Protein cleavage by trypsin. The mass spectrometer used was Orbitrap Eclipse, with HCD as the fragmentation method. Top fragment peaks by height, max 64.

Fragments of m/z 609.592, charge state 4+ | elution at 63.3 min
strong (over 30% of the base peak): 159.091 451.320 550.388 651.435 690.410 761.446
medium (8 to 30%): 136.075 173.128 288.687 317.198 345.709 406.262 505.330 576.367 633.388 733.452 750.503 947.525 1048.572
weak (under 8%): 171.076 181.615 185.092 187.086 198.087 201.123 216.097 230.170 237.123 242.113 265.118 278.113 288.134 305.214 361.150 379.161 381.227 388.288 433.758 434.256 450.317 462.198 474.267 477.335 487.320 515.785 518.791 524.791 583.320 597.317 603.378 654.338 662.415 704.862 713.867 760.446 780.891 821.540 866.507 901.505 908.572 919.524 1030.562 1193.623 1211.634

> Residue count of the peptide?
Length: 18 residues.

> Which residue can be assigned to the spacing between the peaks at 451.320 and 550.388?
Taking the difference yields 99.068, in agreement with valine (V), residue mass 99.068.

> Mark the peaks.
mz,ion
136.08,Y immonium
159.09,W immonium
173.13,internal-VT-CO
198.09,internal-NT-H2O
201.12,internal-VT
216.10,internal-NT
237.12,internal-TY-CO
265.12,internal-TY
278.11,internal-YN
288.13,internal-WT
305.21,whole tag
361.15,internal-TYN-H2O
379.16,internal-TYN
406.26,b1
451.32,y1
477.34,a2
487.32,b2-H2O
505.33,b2
550.39,y2
576.37,b3
633.39,b4
651.44,y3
662.42,a5
690.41,b5
733.45,a6
750.50,y4
761.45,b6
821.54,y5
908.57,y6
947.53,b7
1030.56,b8-H2O
1048.57,b8
1193.62,b9-H2O
1211.63,b9

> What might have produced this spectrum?
1) [+304.2071]-TVAGGAWTYNTTSAVTVK[+304.2071] (confidence 99%)

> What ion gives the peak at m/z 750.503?
The identity of the m/z 750.503 peak is y4: the last 4 residues (VTVK), charge 1+.

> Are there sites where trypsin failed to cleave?
None were missed.

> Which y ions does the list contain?
y1, y2, y3, y4, y5 and y6.